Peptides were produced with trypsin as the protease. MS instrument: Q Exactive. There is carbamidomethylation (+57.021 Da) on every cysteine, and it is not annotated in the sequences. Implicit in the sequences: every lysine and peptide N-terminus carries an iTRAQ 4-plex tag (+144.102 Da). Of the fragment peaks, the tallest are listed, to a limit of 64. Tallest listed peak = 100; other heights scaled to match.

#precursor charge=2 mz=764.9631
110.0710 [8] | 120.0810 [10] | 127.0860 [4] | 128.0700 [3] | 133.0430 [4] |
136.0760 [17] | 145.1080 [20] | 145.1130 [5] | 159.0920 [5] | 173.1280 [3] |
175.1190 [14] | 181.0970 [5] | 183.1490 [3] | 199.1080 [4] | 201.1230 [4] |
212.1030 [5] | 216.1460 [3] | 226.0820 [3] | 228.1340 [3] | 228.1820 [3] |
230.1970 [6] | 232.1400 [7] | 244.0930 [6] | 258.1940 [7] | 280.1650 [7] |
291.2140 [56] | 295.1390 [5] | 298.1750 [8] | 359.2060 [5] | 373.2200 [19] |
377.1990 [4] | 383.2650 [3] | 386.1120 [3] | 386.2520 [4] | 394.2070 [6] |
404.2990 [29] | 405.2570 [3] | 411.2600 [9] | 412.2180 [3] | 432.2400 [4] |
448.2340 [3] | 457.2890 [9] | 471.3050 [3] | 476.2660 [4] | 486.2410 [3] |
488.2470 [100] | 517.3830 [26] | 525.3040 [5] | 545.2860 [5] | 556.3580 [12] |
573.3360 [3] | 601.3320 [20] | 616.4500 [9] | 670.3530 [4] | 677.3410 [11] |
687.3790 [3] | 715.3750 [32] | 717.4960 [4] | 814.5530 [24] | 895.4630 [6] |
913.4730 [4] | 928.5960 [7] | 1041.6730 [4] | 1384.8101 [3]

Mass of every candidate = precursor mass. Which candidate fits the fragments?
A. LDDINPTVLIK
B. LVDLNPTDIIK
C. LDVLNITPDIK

A
Tally of matched b and y ions: 14 for A, 4 for B and 4 for C.

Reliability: confident
Peak annotations: 488.2470: b3, 291.2140: y1, 715.3750: b5, 404.2990: y2, 517.3830: y3, 814.5530: y6, 601.3320: b4, 145.1080: intact tag, 373.2200: b2, 616.4500: y4, 411.2600: internal PTVL, 298.1750: internal PTV, 258.1940: b1, 928.5960: y7, 280.1650: internal PTV-H2O, 895.4630: b7-H2O, 230.1970: a1, 181.0970: internal PT-H2O, 212.1030: internal NP, 717.4960: y5, 201.1230: internal TV, 199.1080: internal PT, 913.4730: b7, 1041.6730: y8, 573.3360: a4, 687.3790: a5, 412.2180: internal NPTV, 228.1340: internal IN, 173.1280: internal TV-CO